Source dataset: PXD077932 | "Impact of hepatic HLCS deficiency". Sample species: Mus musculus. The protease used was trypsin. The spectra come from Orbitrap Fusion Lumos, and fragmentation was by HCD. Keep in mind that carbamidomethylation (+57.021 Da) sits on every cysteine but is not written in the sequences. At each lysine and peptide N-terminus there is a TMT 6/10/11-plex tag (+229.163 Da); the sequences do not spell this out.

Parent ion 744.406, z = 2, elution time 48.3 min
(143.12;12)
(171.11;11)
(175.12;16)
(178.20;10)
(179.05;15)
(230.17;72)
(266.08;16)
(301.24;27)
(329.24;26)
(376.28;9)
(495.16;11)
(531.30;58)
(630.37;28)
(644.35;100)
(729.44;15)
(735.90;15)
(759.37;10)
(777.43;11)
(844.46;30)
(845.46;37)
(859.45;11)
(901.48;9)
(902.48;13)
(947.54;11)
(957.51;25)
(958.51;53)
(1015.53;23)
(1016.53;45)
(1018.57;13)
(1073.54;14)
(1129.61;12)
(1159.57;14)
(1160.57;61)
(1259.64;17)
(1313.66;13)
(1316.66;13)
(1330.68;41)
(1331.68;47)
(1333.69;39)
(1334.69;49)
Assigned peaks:
175.12,y1 +R
644.35,y6
759.37,y7 +D
957.51,y9 +VV
1159.57,y11 +SD
329.24,b1 +V
531.30,b3 +SD
630.37,b4 +V
729.44,b5 +V
844.46,b6 +D
901.48,b7 +G
1015.53,b8 +N
301.24,a1
230.17,tag ion
Top hit: VSDVVDGNIQGR
Match probability: 99%
Modifications: only the fixed ones
Molecular formula: C59[13C]4H107N18[15N]O22
Theoretical neutral mass: 1486.7943 Da
Share of listed intensity explained: 43%
Bond coverage: 8 of 11
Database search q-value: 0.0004
Species: Mus musculus
Observed mass: 1486.797 Da
Order not fixed by the main ion series: S2-D3, I9-G11